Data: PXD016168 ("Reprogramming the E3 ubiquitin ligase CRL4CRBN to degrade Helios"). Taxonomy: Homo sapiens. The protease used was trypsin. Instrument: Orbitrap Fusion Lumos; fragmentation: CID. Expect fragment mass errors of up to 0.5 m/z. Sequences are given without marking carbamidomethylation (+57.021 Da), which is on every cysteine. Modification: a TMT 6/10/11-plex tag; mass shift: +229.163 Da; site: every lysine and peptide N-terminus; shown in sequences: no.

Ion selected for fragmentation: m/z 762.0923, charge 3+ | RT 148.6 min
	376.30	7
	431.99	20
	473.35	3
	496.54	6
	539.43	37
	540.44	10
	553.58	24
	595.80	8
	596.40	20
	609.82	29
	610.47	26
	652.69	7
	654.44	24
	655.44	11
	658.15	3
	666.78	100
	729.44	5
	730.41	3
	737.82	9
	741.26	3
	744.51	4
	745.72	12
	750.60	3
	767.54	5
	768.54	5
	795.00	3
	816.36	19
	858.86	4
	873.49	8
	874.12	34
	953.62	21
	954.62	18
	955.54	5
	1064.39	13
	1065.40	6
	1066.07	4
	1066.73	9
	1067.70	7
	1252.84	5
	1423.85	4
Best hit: KCDENILWLDYK (99%)
Calculated monoisotopic mass: 2283.2542 Da; Mass error: +0.4 ppm; Matched intensity: 64%; Bond coverage: 9 of 11; Observed mass: 2283.255 Da; Peptide ends: one end was not made by the enzyme; Residues the ladder does not order: K1-D3
Assignments:
- b(7)²⁺, 666.78
- y(2), 539.43
- b(6)²⁺, 609.82
- b(5)²⁺, 553.58
- y(3), 654.44
- y(5), 953.62
- b(3)²⁺, 431.99
- b(9)²⁺, 816.36
- y(3) iso1, 655.44
- y(2) iso1, 540.44
- y(6), 1066.73
- b(10)²⁺, 873.49
- y(1), 376.30
- y(6) iso1, 1067.70
- b(4)²⁺, 496.54
- y(4), 767.54
- b(2)-H2O, 729.44
- b(2)-H2O iso1, 730.41